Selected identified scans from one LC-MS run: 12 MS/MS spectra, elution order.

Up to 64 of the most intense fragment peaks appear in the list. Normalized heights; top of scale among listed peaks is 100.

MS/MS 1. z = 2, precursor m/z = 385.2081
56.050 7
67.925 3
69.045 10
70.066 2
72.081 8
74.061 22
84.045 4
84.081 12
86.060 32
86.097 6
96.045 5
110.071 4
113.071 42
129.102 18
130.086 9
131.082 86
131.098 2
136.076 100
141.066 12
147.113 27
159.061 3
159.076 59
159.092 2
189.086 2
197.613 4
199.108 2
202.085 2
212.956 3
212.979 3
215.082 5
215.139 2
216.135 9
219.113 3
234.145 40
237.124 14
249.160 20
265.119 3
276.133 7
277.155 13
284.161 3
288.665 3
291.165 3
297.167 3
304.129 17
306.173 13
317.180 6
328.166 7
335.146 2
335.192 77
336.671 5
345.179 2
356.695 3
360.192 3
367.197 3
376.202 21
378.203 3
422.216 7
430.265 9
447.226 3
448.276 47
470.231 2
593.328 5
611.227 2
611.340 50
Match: GTYLTSK, secure, 99%
Error: -0.2 ppm; Explained intensity: 78%
Labelled peaks: 74.061 = imm T, 84.081 = imm K-NH3, 86.097 = imm L/I, 129.102 = y1-H2O, 130.086 = y1-NH3, 131.082 = a2, 136.076 = imm Y, 141.066 = b2-H2O, 147.113 = y1, 159.076 = b2, 189.086 = int(TS), 215.139 = int(LT), 216.135 = y2-H2O, 234.145 = y2, 237.124 = int(TY-CO), 249.160 = int(YL-CO), 265.119 = int(TY), 277.155 = int(YL), 297.167 = y5-H2O^2, 304.129 = b3-H2O, 306.173 = y5^2, 317.180 = y3-H2O, 335.192 = y3, 356.695 = y6^2, 360.192 = int(TYL-H2O), 376.202 = parent-H2O^2, 378.203 = int(TYL), 430.265 = y4-H2O, 448.276 = y4, 593.328 = y5-H2O, 611.340 = y5

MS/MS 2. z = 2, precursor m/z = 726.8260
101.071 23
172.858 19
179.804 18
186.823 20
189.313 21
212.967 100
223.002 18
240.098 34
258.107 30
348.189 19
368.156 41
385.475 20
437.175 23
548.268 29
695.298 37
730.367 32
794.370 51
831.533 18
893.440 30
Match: EQQC[+71.0371]VVM[+15.9949]AENSK, secure, 99%
Error: -0.7 ppm; Explained intensity: 50%
Labelled peaks: 101.071 = imm Q, 240.098 = b2-H2O, 258.107 = b2, 348.189 = y3, 368.156 = b3-H2O, 548.268 = y5, 695.298 = y6, 794.370 = y7, 893.440 = y8

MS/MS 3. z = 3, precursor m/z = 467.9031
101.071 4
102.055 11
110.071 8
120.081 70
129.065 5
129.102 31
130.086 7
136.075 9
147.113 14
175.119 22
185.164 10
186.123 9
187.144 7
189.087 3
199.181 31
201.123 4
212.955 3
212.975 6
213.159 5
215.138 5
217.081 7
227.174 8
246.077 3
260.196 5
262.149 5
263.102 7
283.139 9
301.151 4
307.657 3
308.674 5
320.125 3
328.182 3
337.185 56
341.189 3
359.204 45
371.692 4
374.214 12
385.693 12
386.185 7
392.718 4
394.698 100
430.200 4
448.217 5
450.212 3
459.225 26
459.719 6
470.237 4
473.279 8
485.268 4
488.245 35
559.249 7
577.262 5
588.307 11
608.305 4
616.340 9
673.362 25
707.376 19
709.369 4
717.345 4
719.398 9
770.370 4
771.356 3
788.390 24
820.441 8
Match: VIGTNEAEDVAQR, secure, 99%
Error: -1.5 ppm; Explained intensity: 34%
Labelled peaks: 101.071 = imm Q, 102.055 = imm E, 175.119 = y1, 185.164 = a2, 213.159 = b2, 374.214 = y3, 385.693 = y7-H2O^2, 386.185 = y7-NH3^2, 394.698 = y7^2, 450.212 = y8-H2O^2, 459.225 = y8^2, 473.279 = y4, 485.268 = b5, 588.307 = y5, 717.345 = y6, 770.370 = y7-H2O, 771.356 = y7-NH3, 788.390 = y7

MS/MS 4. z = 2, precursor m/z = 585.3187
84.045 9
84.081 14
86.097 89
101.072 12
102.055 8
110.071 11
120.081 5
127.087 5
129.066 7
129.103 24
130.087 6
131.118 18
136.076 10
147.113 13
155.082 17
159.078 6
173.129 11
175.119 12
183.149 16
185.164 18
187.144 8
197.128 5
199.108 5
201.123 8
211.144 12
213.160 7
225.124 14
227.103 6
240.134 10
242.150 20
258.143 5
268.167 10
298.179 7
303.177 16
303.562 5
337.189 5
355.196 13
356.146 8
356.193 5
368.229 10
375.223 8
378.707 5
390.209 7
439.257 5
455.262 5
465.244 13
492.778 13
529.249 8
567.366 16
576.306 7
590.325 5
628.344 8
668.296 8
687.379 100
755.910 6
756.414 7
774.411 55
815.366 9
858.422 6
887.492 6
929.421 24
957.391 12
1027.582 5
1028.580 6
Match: GAGPLSPSIQSR, secure, 99%
Error: +2.4 ppm; Explained intensity: 54%
Labelled peaks: 84.045 = imm Q-NH3, 86.097 = imm L/I, 101.072 = a2, 127.087 = int(GP-CO), 129.066 = b2, 155.082 = int(GP), 173.129 = int(LS-CO), 175.119 = y1, 183.149 = int(PL-CO), 201.123 = int(LS), 211.144 = int(PL), 242.150 = int(IQ), 268.167 = int(GPL), 298.179 = int(PLS), 355.196 = int(GPLS), 378.707 = y7-H2O^2, 390.209 = y3, 465.244 = b6-H2O, 492.778 = y9^2, 590.325 = y5, 687.379 = y6, 774.411 = y7, 887.492 = y8

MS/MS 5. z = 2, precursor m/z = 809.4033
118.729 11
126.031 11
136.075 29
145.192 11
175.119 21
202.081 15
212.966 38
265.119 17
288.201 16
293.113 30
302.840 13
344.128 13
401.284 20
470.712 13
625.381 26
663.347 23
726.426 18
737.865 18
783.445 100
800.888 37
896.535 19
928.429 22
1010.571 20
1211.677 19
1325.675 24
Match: YENSNNLGTSHLLR, secure, 99%
Error: +0.8 ppm; Explained intensity: 71%
Labelled peaks: 136.075 = imm Y, 175.119 = y1, 202.081 = int(NS), 265.119 = a2, 288.201 = y2, 293.113 = b2, 401.284 = y3, 625.381 = y5, 663.347 = y12^2, 726.426 = y6, 783.445 = y7, 800.888 = parent-NH3^2, 896.535 = y8, 1010.571 = y9, 1325.675 = y12

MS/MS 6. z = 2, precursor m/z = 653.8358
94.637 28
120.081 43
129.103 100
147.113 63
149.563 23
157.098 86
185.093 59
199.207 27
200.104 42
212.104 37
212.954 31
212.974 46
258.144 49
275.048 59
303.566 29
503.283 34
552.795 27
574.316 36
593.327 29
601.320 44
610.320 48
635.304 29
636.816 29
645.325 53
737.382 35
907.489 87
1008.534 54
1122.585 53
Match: SPNTGLYANLEK, secure, 99%
Error: +0.4 ppm; Explained intensity: 68%
Labelled peaks: 129.103 = y1-H2O, 147.113 = y1, 157.098 = a2, 185.093 = b2, 212.104 = int(PN), 258.144 = y2-H2O, 503.283 = y4, 552.795 = y10-H2O^2, 574.316 = y5, 601.320 = y11-H2O^2, 610.320 = y11^2, 645.325 = parent-NH3^2, 737.382 = y6, 907.489 = y8, 1008.534 = y9, 1122.585 = y10

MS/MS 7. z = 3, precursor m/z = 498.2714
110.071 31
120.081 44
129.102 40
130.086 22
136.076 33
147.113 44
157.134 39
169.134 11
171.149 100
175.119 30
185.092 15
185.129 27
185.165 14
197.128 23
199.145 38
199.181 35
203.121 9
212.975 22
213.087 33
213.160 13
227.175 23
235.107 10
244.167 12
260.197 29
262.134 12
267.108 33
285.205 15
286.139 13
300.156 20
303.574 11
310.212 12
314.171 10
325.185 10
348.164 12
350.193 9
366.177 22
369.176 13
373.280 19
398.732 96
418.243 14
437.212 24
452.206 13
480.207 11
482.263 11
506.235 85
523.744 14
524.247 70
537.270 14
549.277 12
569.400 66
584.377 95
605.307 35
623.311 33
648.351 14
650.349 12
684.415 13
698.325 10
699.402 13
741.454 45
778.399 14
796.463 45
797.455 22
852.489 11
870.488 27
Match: HEVASVEGDPVILK, secure, 99%
Error: -0.6 ppm; Explained intensity: 42%
Labelled peaks: 110.071 = imm H, 129.102 = y1-H2O, 130.086 = y1-NH3, 147.113 = y1, 260.197 = y2, 267.108 = b2, 285.205 = y5^2, 286.139 = int(VEG), 300.156 = int(EVA), 310.212 = int(PVI), 348.164 = b3-H2O, 366.177 = b3, 369.176 = int(GDPV), 373.280 = y3, 437.212 = b4, 506.235 = b5-H2O, 524.247 = b5, 569.400 = y5, 605.307 = b6-H2O, 623.311 = b6, 741.454 = y7, 852.489 = y8-H2O, 870.488 = y8

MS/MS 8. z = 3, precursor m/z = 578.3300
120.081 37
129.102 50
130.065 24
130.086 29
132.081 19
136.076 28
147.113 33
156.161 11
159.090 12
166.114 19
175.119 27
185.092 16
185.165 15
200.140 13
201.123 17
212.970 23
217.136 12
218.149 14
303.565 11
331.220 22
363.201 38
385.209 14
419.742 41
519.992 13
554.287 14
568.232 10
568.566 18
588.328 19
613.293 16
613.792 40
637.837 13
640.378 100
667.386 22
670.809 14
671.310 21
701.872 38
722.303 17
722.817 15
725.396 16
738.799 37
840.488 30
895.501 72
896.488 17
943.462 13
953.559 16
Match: VNRPSLLDIHEQLAK, secure, 99%
Error: +2.9 ppm; Explained intensity: 38%
Labelled peaks: 129.102 = y1-H2O, 130.086 = y1-NH3, 147.113 = y1, 200.140 = y2-H2O, 201.123 = y2-NH3, 218.149 = y2, 363.201 = y6^2, 419.742 = y7^2, 588.328 = y5, 637.837 = b11^2, 667.386 = b6, 701.872 = b12^2, 725.396 = y6, 895.501 = b8

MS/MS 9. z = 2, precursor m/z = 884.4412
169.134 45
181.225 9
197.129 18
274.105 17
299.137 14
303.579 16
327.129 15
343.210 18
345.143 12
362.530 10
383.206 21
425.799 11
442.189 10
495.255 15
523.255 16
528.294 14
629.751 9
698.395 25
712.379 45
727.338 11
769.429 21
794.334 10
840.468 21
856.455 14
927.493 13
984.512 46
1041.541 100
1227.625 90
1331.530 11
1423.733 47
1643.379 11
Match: ESGAPVWGGSAAGLNAPAR, secure, 99%
Error: -1.2 ppm; Explained intensity: 82%
Labelled peaks: 169.134 = int(PV-CO), 197.129 = int(PV), 274.105 = b3, 327.129 = b4-H2O, 343.210 = y3, 345.143 = b4, 383.206 = int(PVW), 442.189 = b5, 523.255 = b6-H2O, 528.294 = y5, 698.395 = y7, 712.379 = y15^2, 727.338 = b7, 769.429 = y8, 840.468 = y9, 927.493 = y10, 984.512 = y11, 1041.541 = y12, 1227.625 = y13, 1423.733 = y15

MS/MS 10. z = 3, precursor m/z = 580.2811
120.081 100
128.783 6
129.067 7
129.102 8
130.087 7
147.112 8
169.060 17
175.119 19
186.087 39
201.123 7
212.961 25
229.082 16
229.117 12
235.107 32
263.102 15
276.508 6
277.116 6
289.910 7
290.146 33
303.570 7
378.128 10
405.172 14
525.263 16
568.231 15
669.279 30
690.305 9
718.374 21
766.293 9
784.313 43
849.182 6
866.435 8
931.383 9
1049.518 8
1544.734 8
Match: GQVEFEPSFSQEVQK, probable, 90%
Error: +0.3 ppm; Explained intensity: 40%
Labelled peaks: 120.081 = imm F, 129.102 = y1-H2O, 130.087 = y1-NH3, 147.112 = y1, 169.060 = b2-NH3, 186.087 = b2, 525.263 = y9^2, 690.305 = b6, 718.374 = y6, 1049.518 = y9

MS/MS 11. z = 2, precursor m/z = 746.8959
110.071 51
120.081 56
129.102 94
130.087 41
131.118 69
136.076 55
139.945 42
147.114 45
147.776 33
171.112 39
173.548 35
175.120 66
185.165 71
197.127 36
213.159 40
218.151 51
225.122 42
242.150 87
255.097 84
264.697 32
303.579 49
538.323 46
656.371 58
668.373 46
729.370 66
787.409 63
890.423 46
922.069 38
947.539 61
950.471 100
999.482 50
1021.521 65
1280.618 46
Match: IVGTTAYMAPEALR, probable, 90%
Error: +1.1 ppm; Explained intensity: 31%
Labelled peaks: 136.076 = imm Y, 175.120 = y1, 185.165 = a2, 213.159 = b2, 656.371 = y6, 787.409 = y7, 950.471 = y8, 1021.521 = y9, 1280.618 = y12

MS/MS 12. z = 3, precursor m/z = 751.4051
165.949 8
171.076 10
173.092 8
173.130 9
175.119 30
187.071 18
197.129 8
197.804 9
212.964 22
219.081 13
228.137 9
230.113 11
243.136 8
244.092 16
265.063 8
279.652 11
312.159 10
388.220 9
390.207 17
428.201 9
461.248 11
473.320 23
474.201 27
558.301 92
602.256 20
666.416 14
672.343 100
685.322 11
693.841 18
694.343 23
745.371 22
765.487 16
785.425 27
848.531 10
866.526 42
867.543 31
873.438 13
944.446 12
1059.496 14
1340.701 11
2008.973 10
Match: KPVVLEVTPGGFDQINPATNR, probable, 90%
Error: -1.2 ppm; Explained intensity: 64%
Labelled peaks: 173.092 = int(AT), 175.119 = y1, 197.129 = int(PV), 244.092 = int(DQ), 279.652 = y5^2, 390.207 = y3, 461.248 = y4, 474.201 = int(PGGFD), 558.301 = y5, 602.256 = int(PGGFDQ), 666.416 = b6, 672.343 = y6, 685.322 = y13-NH3^2, 693.841 = y13^2, 694.343 = y13^2 13C, 765.487 = b7, 785.425 = y7, 848.531 = b8-H2O, 866.526 = b8

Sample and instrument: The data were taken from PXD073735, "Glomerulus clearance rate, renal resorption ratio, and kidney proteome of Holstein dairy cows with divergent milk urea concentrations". The sample was sourced from Bos taurus. Sample details: strain: German Holstein; material: kidney cortex and medulla; medium: total mixed ration, 15% crude protein. The peptides result from digestion with trypsin. Instrument for these spectra: Q Exactive HF.